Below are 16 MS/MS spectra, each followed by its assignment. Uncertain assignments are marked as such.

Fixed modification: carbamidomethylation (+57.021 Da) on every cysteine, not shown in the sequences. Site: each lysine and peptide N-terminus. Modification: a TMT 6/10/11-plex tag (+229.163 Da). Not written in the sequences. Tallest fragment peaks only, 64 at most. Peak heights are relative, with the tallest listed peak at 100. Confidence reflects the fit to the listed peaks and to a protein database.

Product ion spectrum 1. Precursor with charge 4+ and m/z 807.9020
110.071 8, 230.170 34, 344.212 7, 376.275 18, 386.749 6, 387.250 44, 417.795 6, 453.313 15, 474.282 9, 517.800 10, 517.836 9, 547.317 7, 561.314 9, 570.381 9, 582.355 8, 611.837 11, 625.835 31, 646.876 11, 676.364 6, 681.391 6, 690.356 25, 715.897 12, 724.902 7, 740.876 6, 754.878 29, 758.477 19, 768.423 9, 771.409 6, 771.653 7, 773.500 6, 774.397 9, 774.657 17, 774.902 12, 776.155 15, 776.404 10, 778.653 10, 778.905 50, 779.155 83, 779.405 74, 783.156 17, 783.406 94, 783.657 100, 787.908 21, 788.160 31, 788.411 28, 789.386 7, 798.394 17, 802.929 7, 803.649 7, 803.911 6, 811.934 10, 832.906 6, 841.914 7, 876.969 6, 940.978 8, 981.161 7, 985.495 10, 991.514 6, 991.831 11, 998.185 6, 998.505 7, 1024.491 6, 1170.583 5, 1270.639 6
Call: KADSSSSEEESSSS(+79.97)EEEATKK
Posterior probability: 85%
Runners-up: KADSSSSEEESSS(+79.97)SEEEATKK 10%
Localization is not certain.
Chemical formula: C118[13C]16H223N28[15N]4O56P; Calculated monoisotopic mass: 3227.5741 Da; Explained intensity: 49%; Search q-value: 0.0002; Organism: Rattus norvegicus
Peak annotations under the best match: 783.657 is parent-H3PO4++++ M+1; 783.406 is parent-H3PO4++++; 387.250 is b3++; 230.170 is intact tag; 625.835 is b8++; 754.878 is b10++; 690.356 is b9++; 376.275 is y1; 798.394 is b11++; 453.313 is y4++; 646.876 is y7++; 517.800 is b6++; 811.934 is y11-H3PO4++; 517.836 is y5++; 561.314 is b7++; 474.282 is b5++; 768.423 is y10-H3PO4++; 940.978 is y13-H3PO4++; 582.355 is y6++; 724.902 is y9-H3PO4++; 803.649 is parent-NH3++++; 841.914 is b12++; 789.386 is b11-H2O++; 832.906 is b12-H2O++; 681.391 is y8-H3PO4++; 417.795 is y3++; 773.500 is b3

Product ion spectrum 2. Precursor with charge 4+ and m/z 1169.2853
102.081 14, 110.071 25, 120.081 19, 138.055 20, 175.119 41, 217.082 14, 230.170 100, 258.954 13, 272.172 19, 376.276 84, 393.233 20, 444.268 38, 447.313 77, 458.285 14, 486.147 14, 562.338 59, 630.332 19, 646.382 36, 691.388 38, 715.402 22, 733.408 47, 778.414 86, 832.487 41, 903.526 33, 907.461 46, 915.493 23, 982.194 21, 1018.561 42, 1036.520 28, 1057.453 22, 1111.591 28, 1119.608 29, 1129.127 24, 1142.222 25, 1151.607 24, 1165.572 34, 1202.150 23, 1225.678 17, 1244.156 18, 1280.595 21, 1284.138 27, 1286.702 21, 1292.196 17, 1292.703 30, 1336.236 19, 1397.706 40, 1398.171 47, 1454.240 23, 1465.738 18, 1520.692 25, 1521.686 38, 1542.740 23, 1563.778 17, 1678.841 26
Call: YGPVSVADTTGSGAADAKDDDDIDLFGS(+79.97)DDEEESEDAK
Posterior probability: 85%
Runners-up: nothing close
Chemical formula: C184[13C]12H301N43[15N]3O83P; Calculated monoisotopic mass: 4673.0798 Da; Explained intensity: 53%; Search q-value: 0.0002; Organism: Rattus norvegicus
Peak annotations: 230.170 is intact tag; 778.414 is y5; 376.276 is y1; 447.313 is y2; 562.338 is y3; 733.408 is b5; 1398.171 is b24++; 907.461 is y6; 832.487 is b6; 691.388 is y4; 646.382 is b4; 903.526 is b7; 1119.608 is b9; 1036.520 is y7; 1111.591 is b19++; 1678.841 is b16; 715.402 is b5-H2O; 393.233 is b1; 120.081 is immonium F; 1563.778 is b15; 217.082 is DT internal

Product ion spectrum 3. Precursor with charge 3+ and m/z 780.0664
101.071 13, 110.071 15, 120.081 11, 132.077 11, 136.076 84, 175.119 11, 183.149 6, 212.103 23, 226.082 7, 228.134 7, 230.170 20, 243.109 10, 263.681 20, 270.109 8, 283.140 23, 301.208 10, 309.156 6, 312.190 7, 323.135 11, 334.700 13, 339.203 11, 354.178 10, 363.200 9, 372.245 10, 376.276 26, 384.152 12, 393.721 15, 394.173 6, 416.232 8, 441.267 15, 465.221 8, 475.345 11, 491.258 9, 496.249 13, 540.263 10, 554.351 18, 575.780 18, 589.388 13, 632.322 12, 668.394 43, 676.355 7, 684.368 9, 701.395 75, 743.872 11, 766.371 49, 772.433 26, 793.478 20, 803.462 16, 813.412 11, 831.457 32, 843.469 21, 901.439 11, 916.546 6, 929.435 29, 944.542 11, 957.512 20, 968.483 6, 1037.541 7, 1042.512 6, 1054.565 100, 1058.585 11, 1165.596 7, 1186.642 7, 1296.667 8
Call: AAS(+79.97)LNYLNQPNAAPLQTSR
Posterior probability: 99%
Runners-up: nothing close
Chemical formula: C95[13C]4H162N28[15N]O34P; Calculated monoisotopic mass: 2337.1681 Da; Explained intensity: 69%; Organism: Rattus norvegicus
Peak annotations: 1054.565 is y10; 136.076 is immonium Y; 701.395 is y6; 766.371 is b5; 668.394 is b5-H3PO4; 831.457 is b6-H3PO4; 929.435 is b6; 772.433 is y7; 283.140 is PNA internal; 212.103 is PN internal; 843.469 is y8; 230.170 is intact tag; 957.512 is y9; 554.351 is b4-H3PO4; 441.267 is b3-H3PO4; 101.071 is immonium Q; 1058.585 is b8-H3PO4; 339.203 is PLQ internal; 175.119 is y1; 944.542 is b7-H3PO4; 901.439 is a6; 372.245 is b2; 301.208 is b1; 354.178 is PNAA internal; 243.109 is NQ internal; 684.368 is y6-NH3; 491.258 is y4; 363.200 is y3; 1296.667 is y12; 1186.642 is b9-H3PO4; 1037.541 is y10-NH3; 1165.596 is y11-NH3; 228.134 is LN internal; 1042.512 is b7

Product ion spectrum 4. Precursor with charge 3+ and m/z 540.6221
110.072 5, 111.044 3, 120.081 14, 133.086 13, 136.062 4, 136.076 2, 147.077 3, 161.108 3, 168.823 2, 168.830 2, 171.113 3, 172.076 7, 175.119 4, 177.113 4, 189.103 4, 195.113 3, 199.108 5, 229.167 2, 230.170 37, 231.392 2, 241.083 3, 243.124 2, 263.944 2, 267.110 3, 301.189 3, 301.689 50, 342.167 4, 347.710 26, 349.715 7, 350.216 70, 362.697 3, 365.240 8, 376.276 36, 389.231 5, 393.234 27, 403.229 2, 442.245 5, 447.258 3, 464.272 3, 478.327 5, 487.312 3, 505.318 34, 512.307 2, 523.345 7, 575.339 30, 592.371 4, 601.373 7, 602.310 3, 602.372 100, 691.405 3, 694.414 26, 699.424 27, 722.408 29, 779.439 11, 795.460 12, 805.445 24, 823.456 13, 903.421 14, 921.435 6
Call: YLS(+79.97)FTPPEK
Posterior probability: 99%
Runners-up: nothing close
Chemical formula: C68[13C]8H117N12[15N]2O22P; Calculated monoisotopic mass: 1618.8414 Da; Explained intensity: 69%; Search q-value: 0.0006; Organism: Rattus norvegicus
Peak annotations: 602.372 is y3; 350.216 is y4++; 301.689 is y3++; 230.170 is intact tag; 376.276 is y1; 505.318 is y2; 575.339 is b3-H3PO4; 722.408 is b4-H3PO4; 393.234 is b1; 699.424 is y4; 903.421 is b5-H2O; 120.081 is immonium F; 823.456 is b5-H3PO4; 365.240 is a1; 921.435 is b5; 478.327 is a2; 199.108 is TP internal; 171.113 is TP-CO internal; 487.312 is y2-H2O; 195.113 is PP internal; 136.076 is immonium Y

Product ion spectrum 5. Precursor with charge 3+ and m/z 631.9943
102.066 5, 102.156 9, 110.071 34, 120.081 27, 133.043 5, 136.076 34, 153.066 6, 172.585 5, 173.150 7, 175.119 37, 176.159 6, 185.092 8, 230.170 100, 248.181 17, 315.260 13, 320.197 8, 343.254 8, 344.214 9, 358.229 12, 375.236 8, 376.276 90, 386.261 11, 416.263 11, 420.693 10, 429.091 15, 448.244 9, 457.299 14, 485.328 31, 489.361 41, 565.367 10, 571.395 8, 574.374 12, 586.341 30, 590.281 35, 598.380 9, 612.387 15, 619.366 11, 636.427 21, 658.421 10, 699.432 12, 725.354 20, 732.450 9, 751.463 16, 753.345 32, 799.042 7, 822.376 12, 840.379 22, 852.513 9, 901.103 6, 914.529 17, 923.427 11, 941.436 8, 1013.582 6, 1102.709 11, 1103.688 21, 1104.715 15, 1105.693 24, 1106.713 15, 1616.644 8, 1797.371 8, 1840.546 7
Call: DMGGYSTTTDFIK
Posterior probability: 99%
Runners-up: nothing close
Chemical formula: C78[13C]8H134N16[15N]2O27S; Calculated monoisotopic mass: 1892.9596 Da; Explained intensity: 46%; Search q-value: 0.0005
Peak annotations: 230.170 is intact tag; 376.276 is y1; 489.361 is y2; 590.281 is b4; 136.076 is immonium Y; 753.345 is b5; 120.081 is immonium F; 840.379 is b6; 636.427 is y3; 725.354 is a5; 751.463 is y4; 822.376 is b6-H2O; 923.427 is b7-H2O; 852.513 is y5; 448.244 is a2; 941.436 is b7

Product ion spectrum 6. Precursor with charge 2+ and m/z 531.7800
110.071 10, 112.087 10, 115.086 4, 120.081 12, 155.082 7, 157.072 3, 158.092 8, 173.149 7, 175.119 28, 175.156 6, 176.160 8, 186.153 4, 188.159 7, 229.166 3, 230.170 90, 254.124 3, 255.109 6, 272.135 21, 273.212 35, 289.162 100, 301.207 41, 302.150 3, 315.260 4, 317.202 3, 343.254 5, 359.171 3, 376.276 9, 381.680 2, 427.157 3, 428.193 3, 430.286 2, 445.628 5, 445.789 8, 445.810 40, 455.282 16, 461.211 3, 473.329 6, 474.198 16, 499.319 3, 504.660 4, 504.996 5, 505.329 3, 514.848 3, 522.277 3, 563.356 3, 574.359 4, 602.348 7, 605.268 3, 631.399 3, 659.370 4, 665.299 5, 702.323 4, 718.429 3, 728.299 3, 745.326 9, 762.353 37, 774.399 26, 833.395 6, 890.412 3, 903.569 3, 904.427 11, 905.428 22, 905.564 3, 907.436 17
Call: APGFGDNR
Posterior probability: 99%
Runners-up: nothing close
Chemical formula: C43[13C]4H72N13[15N]O14; Calculated monoisotopic mass: 1061.5457 Da; Explained intensity: 66%; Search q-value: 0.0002
Peak annotations: 289.162 is y2; 230.170 is intact tag; 301.207 is b1; 762.353 is y7; 273.212 is a1; 175.119 is y1; 774.399 is b6; 272.135 is y2-NH3; 455.282 is b3; 474.198 is PGFGD internal; 120.081 is immonium F; 112.087 is immonium R-NH3; 745.326 is y7-NH3; 158.092 is y1-NH3; 602.348 is b4; 155.082 is PG internal; 665.299 is y6; 574.359 is a4; 659.370 is b5; 461.211 is y4; 302.150 is PGF internal; 359.171 is PGFG internal; 381.680 is y7++

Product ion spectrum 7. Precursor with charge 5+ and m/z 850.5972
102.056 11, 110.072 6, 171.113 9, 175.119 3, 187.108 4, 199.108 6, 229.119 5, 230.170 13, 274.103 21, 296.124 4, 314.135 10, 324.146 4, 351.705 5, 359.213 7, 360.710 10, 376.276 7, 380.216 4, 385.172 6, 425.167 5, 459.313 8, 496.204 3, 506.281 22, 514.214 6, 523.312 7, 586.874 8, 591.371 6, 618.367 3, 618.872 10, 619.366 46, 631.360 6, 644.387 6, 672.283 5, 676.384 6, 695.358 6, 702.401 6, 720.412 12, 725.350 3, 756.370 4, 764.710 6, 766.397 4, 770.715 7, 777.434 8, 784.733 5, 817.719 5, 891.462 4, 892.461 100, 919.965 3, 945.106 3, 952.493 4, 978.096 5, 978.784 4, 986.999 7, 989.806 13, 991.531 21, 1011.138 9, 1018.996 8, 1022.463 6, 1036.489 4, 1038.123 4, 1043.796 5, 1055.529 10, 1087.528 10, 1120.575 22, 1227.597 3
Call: EFITGDVEPTDAESAWHS(+79.97)ENEEDDKLAGDM(+15.99)K
Posterior probability: 95%
Runners-up: nothing close
Chemical formula: C170[13C]12H278N40[15N]3O69PS; Calculated monoisotopic mass: 4247.9338 Da; Explained intensity: 75%
Peak annotations: 892.461 is b6; 619.366 is b3; 1120.575 is b8; 506.281 is b2; 991.531 is b7; 274.103 is TGD internal; 230.170 is intact tag; 720.412 is b4; 102.056 is immonium E; 1087.528 is y15-H3PO4++; 314.135 is PTD internal; 618.872 is y7++; 171.113 is PT-CO internal; 1018.996 is y14-H3PO4++; 777.434 is b5; 586.874 is y7-CH4SO++; 459.313 is y2-CH4SO; 523.312 is y2; 359.213 is b1; 376.276 is y1; 385.172 is PTDA internal; 702.401 is b4-H2O; 110.072 is immonium H; 514.214 is PTDAE internal; 591.371 is a3; 695.358 is y4; 676.384 is y8++; 199.108 is PT internal; 644.387 is y8-CH4SO++; 631.360 is y4-CH4SO; 229.119 is VE internal; 1043.796 is y23+++; 766.397 is y5; 296.124 is PTD-H2O internal; 324.146 is WH internal; 919.965 is y12++

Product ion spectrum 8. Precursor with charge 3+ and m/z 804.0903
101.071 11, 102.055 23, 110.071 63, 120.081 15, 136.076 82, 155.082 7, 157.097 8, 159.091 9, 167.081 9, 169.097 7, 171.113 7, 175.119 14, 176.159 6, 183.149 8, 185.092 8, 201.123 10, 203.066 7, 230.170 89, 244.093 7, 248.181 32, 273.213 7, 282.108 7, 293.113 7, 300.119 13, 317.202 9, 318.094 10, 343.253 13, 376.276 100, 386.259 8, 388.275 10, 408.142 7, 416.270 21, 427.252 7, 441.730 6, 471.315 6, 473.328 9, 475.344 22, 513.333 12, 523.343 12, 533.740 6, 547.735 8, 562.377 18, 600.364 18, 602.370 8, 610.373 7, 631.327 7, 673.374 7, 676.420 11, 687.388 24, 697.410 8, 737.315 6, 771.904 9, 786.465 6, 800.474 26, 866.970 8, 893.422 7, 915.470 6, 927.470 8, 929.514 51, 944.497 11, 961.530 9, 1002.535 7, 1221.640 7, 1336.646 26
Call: LQESIEYEDLGNNNSVK
Posterior probability: 99%
Runners-up: nothing close
Chemical formula: C98[13C]8H170N24[15N]2O37; Calculated monoisotopic mass: 2409.2429 Da; Explained intensity: 54%; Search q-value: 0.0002
Peak annotations: 376.276 is y1; 230.170 is intact tag; 136.076 is immonium Y; 929.514 is b6; 800.474 is b5; 1336.646 is b9; 687.388 is b4; 102.055 is immonium E; 475.344 is y2; 562.377 is y3; 343.253 is b1; 676.420 is y4; 944.497 is y7-NH3; 101.071 is immonium Q; 201.123 is SI internal; 961.530 is y7; 293.113 is EY internal; 408.142 is YED internal; 171.113 is LG internal; 471.315 is b2

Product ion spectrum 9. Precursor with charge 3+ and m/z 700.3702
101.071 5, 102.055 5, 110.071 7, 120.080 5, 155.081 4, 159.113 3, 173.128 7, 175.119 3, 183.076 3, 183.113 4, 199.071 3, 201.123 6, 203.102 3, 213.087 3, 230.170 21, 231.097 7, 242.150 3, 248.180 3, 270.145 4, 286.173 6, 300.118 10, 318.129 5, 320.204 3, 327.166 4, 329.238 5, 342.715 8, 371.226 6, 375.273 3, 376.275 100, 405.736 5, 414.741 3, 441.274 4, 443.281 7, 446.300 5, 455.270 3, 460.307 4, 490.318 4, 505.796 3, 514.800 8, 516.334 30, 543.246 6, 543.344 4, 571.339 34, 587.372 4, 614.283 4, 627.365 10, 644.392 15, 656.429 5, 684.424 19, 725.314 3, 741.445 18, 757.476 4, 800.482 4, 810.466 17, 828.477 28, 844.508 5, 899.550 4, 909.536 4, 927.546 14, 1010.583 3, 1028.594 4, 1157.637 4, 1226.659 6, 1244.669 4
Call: FIPGLQM(+15.99)LS(+79.97)DAAPGK
Posterior probability: 90%
Runners-up: nothing close
Chemical formula: C86[13C]8H154N19[15N]2O28PS; Calculated monoisotopic mass: 2098.0940 Da; Explained intensity: 29%; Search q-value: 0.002; Organism: Rattus norvegicus
Peak annotations: 376.275 is y1; 230.170 is intact tag; 644.392 is b4; 101.071 is immonium Q; 120.080 is immonium F; 587.372 is b3; 757.476 is b5; 490.318 is b2

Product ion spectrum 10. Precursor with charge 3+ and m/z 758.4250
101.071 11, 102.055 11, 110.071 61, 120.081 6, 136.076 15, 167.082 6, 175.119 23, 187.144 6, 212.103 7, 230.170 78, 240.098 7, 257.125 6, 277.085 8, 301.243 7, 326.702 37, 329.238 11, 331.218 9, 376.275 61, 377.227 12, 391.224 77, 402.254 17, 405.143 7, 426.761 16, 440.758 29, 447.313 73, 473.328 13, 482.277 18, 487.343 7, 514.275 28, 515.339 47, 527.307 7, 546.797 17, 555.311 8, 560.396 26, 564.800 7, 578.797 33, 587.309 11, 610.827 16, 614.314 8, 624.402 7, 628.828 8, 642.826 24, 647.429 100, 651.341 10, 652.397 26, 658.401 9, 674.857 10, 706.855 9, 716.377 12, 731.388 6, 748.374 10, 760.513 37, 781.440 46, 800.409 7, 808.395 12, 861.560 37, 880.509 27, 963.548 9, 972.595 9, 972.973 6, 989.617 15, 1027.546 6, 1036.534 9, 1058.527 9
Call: TAIHEVM(+15.99)EQQTISIAK
Posterior probability: 99%
Runners-up: nothing close
Chemical formula: C93[13C]8H171N23[15N]2O31S; Calculated monoisotopic mass: 2272.2503 Da; Explained intensity: 76%; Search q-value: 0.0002; Organism: Rattus norvegicus
Peak annotations: 647.429 is y4; 230.170 is intact tag; 391.224 is b5++; 447.313 is y2; 376.275 is y1; 110.071 is immonium H; 515.339 is b3; 781.440 is b5; 760.513 is y5; 326.702 is b4++; 861.560 is y6; 578.797 is b8++; 440.758 is b6++; 514.275 is b7++; 880.509 is b6; 652.397 is b4; 560.396 is y3; 642.826 is b9++; 402.254 is b2; 989.617 is y7; 102.055 is immonium E; 101.071 is immonium Q; 748.374 is b11-H2O++; 706.855 is b10++; 331.218 is b1; 963.548 is b7-CH4SO; 972.595 is y7-NH3; 277.085 is M(+15.99)E internal; 624.402 is a4; 405.143 is M(+15.99)EQ internal; 487.343 is a3; 1027.546 is b7; 257.125 is QQ internal

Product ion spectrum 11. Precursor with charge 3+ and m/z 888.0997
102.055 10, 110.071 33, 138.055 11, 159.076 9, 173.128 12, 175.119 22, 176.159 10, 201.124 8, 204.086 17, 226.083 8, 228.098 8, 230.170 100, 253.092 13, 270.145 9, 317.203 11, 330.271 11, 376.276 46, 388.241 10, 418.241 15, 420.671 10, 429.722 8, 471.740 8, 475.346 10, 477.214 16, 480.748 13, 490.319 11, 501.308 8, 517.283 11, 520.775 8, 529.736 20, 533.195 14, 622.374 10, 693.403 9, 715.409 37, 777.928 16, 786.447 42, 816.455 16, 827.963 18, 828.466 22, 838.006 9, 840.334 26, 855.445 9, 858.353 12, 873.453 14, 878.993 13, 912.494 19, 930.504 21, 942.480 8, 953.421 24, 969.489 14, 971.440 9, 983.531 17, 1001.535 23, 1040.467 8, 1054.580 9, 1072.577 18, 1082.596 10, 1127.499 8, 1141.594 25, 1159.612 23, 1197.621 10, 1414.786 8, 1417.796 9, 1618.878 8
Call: AESS(+79.97)SSISSSASLSAANTPTVGVSR
Posterior probability: 70%
Runners-up: AESSS(+79.97)SISSSASLSAANTPTVGVSR 15%
Localization is not certain.
Peak annotations under the best match: 230.170 is intact tag; 715.409 is y7; 840.334 is b6-H2O; 1141.594 is y12-H2O; 953.421 is b7-H2O; 1159.612 is y12; 1001.535 is y10; 175.119 is y1; 930.504 is y9; 912.494 is y9-H2O; 1072.577 is y11; 983.531 is y10-H2O; 816.455 is y8; 418.241 is y4; 873.453 is b7-H3PO4; 858.353 is b6; 517.283 is b3; 102.055 is immonium E; 855.445 is parent-H3PO4+++; 971.440 is b7; 1054.580 is y11-H2O; 1040.467 is b8-H2O; 1127.499 is b9-H2O

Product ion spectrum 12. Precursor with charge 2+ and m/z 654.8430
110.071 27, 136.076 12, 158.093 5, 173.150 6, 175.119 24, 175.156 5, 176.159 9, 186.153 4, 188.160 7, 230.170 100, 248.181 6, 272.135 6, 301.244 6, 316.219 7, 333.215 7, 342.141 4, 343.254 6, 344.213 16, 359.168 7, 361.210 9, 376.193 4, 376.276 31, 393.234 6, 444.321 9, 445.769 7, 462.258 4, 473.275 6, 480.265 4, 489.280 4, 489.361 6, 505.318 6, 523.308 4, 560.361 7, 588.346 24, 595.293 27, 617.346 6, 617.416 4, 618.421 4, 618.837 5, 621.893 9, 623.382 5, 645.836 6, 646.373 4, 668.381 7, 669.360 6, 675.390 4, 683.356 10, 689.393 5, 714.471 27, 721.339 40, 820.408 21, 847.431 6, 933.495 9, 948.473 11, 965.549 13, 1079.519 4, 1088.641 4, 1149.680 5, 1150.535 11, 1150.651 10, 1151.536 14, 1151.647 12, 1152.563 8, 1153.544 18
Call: MTSGDVLSNR
Posterior probability: 99%
Runners-up: nothing close
Chemical formula: C50[13C]4H94N15[15N]O19S; Calculated monoisotopic mass: 1307.6706 Da; Explained intensity: 41%; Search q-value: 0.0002; Organism: Rattus norvegicus
Peak annotations: 230.170 is intact tag; 721.339 is b5; 588.346 is y5; 175.119 is y1; 820.408 is b6; 948.473 is y9; 361.210 is b1; 933.495 is b7; 359.168 is y3-NH3; 333.215 is a1; 272.135 is y2-NH3; 847.431 is y8; 645.836 is parent-H2O++; 158.093 is y1-NH3; 462.258 is b2; 489.280 is y4; 376.193 is y3

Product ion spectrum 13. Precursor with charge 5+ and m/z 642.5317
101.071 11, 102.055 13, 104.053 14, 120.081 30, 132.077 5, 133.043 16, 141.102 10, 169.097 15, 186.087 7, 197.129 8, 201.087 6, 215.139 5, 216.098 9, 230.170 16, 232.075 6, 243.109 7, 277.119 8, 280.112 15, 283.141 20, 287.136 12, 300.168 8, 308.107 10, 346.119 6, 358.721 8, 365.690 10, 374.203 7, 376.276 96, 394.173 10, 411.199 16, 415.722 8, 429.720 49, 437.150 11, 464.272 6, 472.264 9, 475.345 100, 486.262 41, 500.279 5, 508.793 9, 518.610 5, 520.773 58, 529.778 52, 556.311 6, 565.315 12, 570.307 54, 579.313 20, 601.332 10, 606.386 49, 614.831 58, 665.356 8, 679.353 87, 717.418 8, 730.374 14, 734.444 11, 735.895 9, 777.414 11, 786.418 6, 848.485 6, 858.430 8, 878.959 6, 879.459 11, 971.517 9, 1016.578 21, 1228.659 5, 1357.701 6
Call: AYHEQLSVAEITNACFEPANQMVK
Posterior probability: 99%
Runners-up: nothing close
Chemical formula: C135[13C]8H224N34[15N]2O43S2; Calculated monoisotopic mass: 3207.6099 Da; Explained intensity: 93%; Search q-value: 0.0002
Peak annotations: 475.345 is y2; 376.276 is y1; 679.353 is b10++; 520.773 is b7-H2O++; 614.831 is b9++; 570.307 is b8-H2O++; 529.778 is b7++; 606.386 is y3; 429.720 is b5++; 486.262 is b6++; 120.081 is immonium F; 1016.578 is y7; 579.313 is b8++; 283.141 is PAN internal; 133.043 is immonium C(cam); 411.199 is PANQ internal; 230.170 is intact tag; 280.112 is CF-CO internal; 169.097 is PA internal; 730.374 is b4; 104.053 is immonium M; 102.055 is immonium E; 287.136 is TNA internal; 734.444 is y4; 777.414 is b12-H2O++; 437.150 is CFE internal; 879.459 is b14++ M+1; 101.071 is immonium Q; 308.107 is CF internal; 601.332 is b3; 365.690 is b4++; 141.102 is PA-CO internal; 216.098 is TN internal; 971.517 is b6; 735.895 is b11++; 508.793 is y7++; 197.129 is IT-H2O internal; 858.430 is b5; 277.119 is FE internal; 717.418 is y4-NH3; 243.109 is NQ internal; 186.087 is NA internal; 201.087 is AE internal; 1357.701 is b10; 848.485 is y5; 786.418 is b12++; 878.959 is b14++; 464.272 is b2; 232.075 is AC internal; 346.119 is NAC internal; 500.279 is y7-NH3++; 215.139 is IT internal; 1228.659 is b9

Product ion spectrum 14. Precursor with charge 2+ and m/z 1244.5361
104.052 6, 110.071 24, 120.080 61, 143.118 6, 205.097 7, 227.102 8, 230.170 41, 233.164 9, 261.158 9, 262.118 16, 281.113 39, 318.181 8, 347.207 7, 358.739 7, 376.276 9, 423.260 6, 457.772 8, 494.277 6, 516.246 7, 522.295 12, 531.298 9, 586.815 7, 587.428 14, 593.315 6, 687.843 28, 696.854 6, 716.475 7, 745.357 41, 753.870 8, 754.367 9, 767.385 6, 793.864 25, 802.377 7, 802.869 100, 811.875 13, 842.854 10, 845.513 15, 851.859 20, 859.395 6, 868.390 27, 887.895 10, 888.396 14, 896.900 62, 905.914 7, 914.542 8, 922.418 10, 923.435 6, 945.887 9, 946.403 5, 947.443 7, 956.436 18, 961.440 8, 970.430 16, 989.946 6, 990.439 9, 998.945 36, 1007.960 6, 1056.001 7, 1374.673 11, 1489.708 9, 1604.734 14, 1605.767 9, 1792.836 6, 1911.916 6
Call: KEES(+79.97)EESDDDMGFGLFD
Posterior probability: 98%
Runners-up: nothing close
Chemical formula: C97[13C]8H157N20[15N]2O43PS; Calculated monoisotopic mass: 2487.0442 Da; Explained intensity: 65%; Organism: Rattus norvegicus
Peak annotations: 802.869 is b10-H3PO4++; 896.900 is b12-H3PO4++; 120.080 is immonium F; 230.170 is intact tag; 745.357 is b9-H3PO4++; 281.113 is y2; 998.945 is b14-H3PO4++; 687.843 is b8-H3PO4++; 868.390 is b11-H3PO4++; 851.859 is b10++; 262.118 is GFG internal; 970.430 is b13-H3PO4++; 845.513 is b3; 587.428 is b1; 1604.734 is b10-H3PO4; 1374.673 is b8-H3PO4; 842.854 is b10-H2O++; 233.164 is LF-CO internal; 261.158 is LF internal; 1489.708 is b9-H3PO4; 945.887 is b12++; 318.181 is FGL internal; 914.542 is b4-H3PO4; 205.097 is GF internal; 716.475 is b2; 104.052 is immonium M

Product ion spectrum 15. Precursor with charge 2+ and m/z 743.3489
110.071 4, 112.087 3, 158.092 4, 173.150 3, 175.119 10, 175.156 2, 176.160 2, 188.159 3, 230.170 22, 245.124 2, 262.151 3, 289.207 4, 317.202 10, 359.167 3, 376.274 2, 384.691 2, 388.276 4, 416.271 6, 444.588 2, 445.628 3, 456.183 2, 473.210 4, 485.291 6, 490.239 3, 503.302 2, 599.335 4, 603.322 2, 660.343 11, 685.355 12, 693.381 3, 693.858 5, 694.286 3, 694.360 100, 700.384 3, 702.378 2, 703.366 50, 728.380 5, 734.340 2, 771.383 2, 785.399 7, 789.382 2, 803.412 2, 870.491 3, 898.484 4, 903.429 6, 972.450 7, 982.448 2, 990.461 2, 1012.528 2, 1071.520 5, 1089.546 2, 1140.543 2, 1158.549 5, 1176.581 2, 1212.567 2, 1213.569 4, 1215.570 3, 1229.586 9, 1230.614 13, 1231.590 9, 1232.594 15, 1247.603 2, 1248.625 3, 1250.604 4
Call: SVS(+79.97)NEGLNNSR
Posterior probability: 99%
Runners-up: nothing close
Chemical formula: C53[13C]4H98N18[15N]O25P; Calculated monoisotopic mass: 1484.6823 Da; Explained intensity: 56%; Organism: Rattus norvegicus
Peak annotations: 694.360 is parent-H3PO4++; 230.170 is intact tag; 660.343 is y6; 175.119 is y1; 317.202 is b1; 785.399 is b6-H3PO4; 972.450 is y9-H3PO4; 416.271 is b2; 903.429 is y8; 485.291 is b3-H3PO4; 728.380 is b5-H3PO4; 1071.520 is y10-H3PO4; 289.207 is a1; 158.092 is y1-NH3; 599.335 is b4-H3PO4; 388.276 is a2; 473.210 is y4-NH3; 898.484 is b7-H3PO4; 262.151 is y2; 112.087 is immonium R-NH3; 359.167 is y3-NH3; 490.239 is y4; 1012.528 is b8-H3PO4; 734.340 is parent-H2O++; 789.382 is y7; 245.124 is y2-NH3; 603.322 is y5

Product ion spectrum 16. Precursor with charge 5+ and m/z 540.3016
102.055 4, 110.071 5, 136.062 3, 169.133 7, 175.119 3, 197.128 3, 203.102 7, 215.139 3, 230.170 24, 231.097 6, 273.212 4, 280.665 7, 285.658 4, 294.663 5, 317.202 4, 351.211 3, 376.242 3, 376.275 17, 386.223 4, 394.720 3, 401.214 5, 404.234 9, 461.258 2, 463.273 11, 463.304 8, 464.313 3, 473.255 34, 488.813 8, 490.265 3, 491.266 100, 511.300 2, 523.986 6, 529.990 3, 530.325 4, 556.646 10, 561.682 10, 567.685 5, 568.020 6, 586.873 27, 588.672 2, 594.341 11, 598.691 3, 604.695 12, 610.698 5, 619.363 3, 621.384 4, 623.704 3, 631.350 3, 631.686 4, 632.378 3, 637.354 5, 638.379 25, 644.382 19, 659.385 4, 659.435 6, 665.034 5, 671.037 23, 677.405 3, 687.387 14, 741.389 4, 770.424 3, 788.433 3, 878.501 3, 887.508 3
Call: SSSPVTELTARS(+79.97)PVKQDK
Posterior probability: 98%
Runners-up: nothing close
Chemical formula: C105[13C]12H201N27[15N]3O39P; Calculated monoisotopic mass: 2696.4718 Da; Explained intensity: 63%; Organism: Rattus norvegicus
Peak annotations: 491.266 is b3; 473.255 is b3-H2O; 586.873 is y6++; 230.170 is intact tag; 671.037 is y13+++; 376.275 is y1; 687.387 is b5; 594.341 is y11+++; 463.273 is a3; 556.646 is y10+++; 404.234 is b2; 488.813 is y4++; 203.102 is TE-CO internal; 169.133 is PV-CO internal; 231.097 is TE internal; 637.354 is y12+++; 621.384 is y7-H3PO4++; 386.223 is b2-H2O; 317.202 is b1; 102.055 is immonium E; 770.424 is b6-H2O; 376.242 is a2; 788.433 is b6; 215.139 is LT internal; 619.363 is y3; 197.128 is PV internal

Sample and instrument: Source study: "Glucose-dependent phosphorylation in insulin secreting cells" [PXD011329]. Taxon: Rattus norvegicus. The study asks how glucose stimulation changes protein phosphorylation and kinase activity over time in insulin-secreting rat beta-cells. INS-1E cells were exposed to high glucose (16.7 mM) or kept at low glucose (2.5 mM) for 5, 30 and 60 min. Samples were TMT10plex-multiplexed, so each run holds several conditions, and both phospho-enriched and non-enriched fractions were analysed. Enzyme used for proteolysis: trypsin. The instrument was LTQ Orbitrap Elite.